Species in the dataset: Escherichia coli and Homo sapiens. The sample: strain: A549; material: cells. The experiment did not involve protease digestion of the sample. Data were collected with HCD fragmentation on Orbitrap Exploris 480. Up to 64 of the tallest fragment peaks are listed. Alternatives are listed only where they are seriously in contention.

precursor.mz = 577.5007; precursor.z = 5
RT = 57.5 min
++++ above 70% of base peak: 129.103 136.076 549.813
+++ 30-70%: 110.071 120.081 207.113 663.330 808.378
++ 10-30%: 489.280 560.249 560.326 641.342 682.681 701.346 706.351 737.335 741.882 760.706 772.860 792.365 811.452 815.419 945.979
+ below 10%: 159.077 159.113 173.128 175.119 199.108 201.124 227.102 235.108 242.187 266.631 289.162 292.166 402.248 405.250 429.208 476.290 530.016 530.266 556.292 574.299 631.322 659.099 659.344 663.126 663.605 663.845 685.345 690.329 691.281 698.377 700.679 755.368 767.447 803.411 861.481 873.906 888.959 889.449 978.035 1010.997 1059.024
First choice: AYKIKYPENFFLLRGNHECASINR
How sure: confident, 99%
Modifications: none
Theoretical neutral mass: 2882.4650 Da
Matched intensity: 51%
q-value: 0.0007
Peak assignments: 175.119 -> y_1+ | 289.162 -> y_2+ | 402.248 -> y_3+ | 489.280 -> y_4+ | 663.330 -> y_6+ | 792.365 -> y_7+ | 685.345 -> y_12++ | 741.882 -> y_13++ | 815.419 -> y_14++ | 888.959 -> y_15++ | 945.979 -> y_16++ | 1059.024 -> y_18++ | 706.351 -> y_18+++ | 760.706 -> y_19+++ | 803.411 -> y_20+++ | 235.108 -> b_2+ | 476.290 -> b_4+ | 767.447 -> b_6+ | 978.035 -> b_16++ | 207.113 -> a_2+ | 159.077 -> int(AS) | 173.128 -> int(SI-CO) | 199.108 -> int(PE-CO) | 201.124 -> int(SI) | 227.102 -> int(PE) | 242.187 -> int(KI) | 292.166 -> int(YK) | 405.250 -> int(YKI) | 110.071 -> imm. H | 120.081 -> imm. F | 136.076 -> imm. Y